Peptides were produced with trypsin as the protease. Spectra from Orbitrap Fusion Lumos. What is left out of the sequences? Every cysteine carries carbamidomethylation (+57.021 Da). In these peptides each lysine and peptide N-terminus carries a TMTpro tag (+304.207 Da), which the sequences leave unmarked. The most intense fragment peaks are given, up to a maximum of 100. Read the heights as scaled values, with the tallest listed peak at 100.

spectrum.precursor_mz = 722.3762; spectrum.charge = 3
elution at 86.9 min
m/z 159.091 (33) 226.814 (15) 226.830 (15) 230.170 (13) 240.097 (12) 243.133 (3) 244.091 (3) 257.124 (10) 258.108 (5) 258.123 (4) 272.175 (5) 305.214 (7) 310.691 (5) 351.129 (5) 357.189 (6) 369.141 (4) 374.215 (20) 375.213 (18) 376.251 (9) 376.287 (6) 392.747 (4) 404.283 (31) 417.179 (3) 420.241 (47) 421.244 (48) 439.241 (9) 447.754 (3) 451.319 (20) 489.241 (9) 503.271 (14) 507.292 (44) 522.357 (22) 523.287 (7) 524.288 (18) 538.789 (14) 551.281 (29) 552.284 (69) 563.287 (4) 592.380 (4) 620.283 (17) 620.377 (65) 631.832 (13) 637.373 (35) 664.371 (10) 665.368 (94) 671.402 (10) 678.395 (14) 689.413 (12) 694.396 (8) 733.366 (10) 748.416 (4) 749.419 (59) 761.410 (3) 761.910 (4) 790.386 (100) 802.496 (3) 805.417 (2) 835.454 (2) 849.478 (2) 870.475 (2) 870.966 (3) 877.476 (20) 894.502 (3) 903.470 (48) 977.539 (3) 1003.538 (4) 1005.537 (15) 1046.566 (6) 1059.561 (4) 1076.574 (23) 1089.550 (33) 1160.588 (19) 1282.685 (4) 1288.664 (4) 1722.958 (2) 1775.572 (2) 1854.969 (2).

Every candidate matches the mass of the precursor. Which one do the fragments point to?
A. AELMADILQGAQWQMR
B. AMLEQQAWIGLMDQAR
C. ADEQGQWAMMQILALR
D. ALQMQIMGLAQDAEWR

Choice B, AMLEQQAWIGLMDQAR.

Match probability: 99%
Marked peaks: 790.386 -> y7 | 620.377 -> b3 | 749.419 -> b4 | 903.470 -> y8 | 507.292 -> b2 | 159.091 -> W immonium | 1089.550 -> y9 | 1076.574 -> b7 | 374.215 -> y3 | 877.476 -> b5 | 1160.588 -> y10 | 620.283 -> y5 | 1005.537 -> b6 | 240.097 -> int(EQ-H2O) | 257.124 -> int(QQ) | 733.366 -> y6 | 489.241 -> y4 | 376.251 -> b1 | 305.214 -> cleaved tag | 357.189 -> y3-NH3 | 258.108 -> int(EQ) | 592.380 -> a3 | 258.123 -> int(AW) | 243.133 -> int(LE) | 417.179 -> int(GLMD) | 244.091 -> int(DQ) | 977.539 -> a6 | 849.478 -> a5